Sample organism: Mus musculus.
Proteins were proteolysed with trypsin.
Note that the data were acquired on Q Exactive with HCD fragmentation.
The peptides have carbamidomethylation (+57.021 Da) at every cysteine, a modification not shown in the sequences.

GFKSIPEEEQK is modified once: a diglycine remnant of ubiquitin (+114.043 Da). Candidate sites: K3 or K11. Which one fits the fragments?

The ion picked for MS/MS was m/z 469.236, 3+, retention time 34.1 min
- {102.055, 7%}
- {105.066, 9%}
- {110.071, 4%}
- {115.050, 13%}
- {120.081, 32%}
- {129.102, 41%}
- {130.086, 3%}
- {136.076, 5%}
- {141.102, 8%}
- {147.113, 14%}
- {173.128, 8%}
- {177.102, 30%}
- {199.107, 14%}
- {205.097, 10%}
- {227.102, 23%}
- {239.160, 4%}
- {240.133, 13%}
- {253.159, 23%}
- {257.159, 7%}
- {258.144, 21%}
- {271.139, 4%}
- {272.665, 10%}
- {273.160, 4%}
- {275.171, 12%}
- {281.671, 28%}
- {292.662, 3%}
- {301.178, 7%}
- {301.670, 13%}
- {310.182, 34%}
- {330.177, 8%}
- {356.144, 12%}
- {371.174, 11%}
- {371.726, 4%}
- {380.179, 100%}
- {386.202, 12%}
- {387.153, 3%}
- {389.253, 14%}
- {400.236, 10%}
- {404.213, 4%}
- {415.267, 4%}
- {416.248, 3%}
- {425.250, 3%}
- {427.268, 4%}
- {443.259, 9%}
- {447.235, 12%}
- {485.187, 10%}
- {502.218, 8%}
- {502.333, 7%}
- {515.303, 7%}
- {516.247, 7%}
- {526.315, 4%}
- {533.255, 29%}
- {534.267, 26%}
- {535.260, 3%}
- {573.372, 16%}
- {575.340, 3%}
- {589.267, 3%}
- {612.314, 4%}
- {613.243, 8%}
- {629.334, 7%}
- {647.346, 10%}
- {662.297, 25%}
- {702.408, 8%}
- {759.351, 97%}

Ion evidence (y6++ at 380.179, y4+ at 533.255 and y6+ at 759.351) fits K3, not K11. Result: site K3, GFK(+114.04)SIPEEEQK.

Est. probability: 0.99
Matched peaks:
y1+	147.113
y2+	275.171
y3+	404.213
y4+	533.255
y5+	662.297
y6+	759.351
y6++	380.179
b2+	205.097
b3+	447.235
b4+	534.267
b5+	647.346
y1-H2O+	129.102
y1-NH3+	130.086
y2-H2O+	257.159
y2-NH3+	258.144
y3-H2O+	386.202
y6-H2O++	371.174
b5-H2O+	629.334
a2+	177.102
int PE-CO	199.107
int PE	227.102
int K(+114.04)S	330.177
int PEE	356.144
int EEQ	387.153
int K(+114.04)SI-H2O	425.250
int K(+114.04)SI	443.259
int PEEE	485.187
int PEEEQ	613.243
imm. E	102.055
imm. F	120.081